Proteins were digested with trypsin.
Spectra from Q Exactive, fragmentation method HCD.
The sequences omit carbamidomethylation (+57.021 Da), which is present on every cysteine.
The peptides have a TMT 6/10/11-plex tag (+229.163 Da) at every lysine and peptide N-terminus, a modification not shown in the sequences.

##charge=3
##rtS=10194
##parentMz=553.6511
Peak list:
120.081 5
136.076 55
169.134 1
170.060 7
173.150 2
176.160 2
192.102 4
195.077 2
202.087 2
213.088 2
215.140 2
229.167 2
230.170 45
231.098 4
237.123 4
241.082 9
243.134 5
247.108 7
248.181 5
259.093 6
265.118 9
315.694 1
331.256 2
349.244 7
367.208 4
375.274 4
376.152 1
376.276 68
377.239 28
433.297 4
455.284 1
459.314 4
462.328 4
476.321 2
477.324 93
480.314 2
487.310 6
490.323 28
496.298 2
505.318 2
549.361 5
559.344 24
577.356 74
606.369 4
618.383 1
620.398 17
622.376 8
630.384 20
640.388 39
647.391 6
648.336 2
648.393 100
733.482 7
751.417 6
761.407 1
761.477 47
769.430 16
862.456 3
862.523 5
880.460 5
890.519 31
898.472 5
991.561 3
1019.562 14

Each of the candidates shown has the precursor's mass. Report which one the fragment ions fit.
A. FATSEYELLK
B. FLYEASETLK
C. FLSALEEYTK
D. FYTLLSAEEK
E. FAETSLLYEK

FLSALEEYTK, candidate C. Count of matched b and y ions: 2 for A, 3 for B, 12 for C, 3 for D and 4 for E.

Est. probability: 99%
Annotated peaks:
| m/z | ion |
|---|---|
| 120.081 | immonium F |
| 136.076 | immonium Y |
| 215.140 | int(LE-CO) |
| 230.170 | intact tag |
| 231.098 | int(EE-CO) |
| 237.123 | int(YT-CO) |
| 241.082 | int(EE-H2O) |
| 243.134 | int(LE) |
| 247.108 | int(YT-H2O) |
| 259.093 | int(EE) |
| 265.118 | int(YT) |
| 349.244 | a1 |
| 376.276 | y1 |
| 377.239 | b1 |
| 459.314 | y2-H2O |
| 462.328 | a2 |
| 477.324 | y2 |
| 490.323 | b2 |
| 549.361 | a3 |
| 559.344 | b3-H2O |
| 577.356 | b3 |
| 620.398 | a4 |
| 622.376 | y3-H2O |
| 630.384 | b4-H2O |
| 640.388 | y3 |
| 648.393 | b4 |
| 733.482 | a5 |
| 751.417 | y4-H2O |
| 761.477 | b5 |
| 769.430 | y4 |
| 862.523 | a6 |
| 880.460 | y5-H2O |
| 890.519 | b6 |
| 898.472 | y5 |
| 991.561 | a7 |
| 1019.562 | b7 |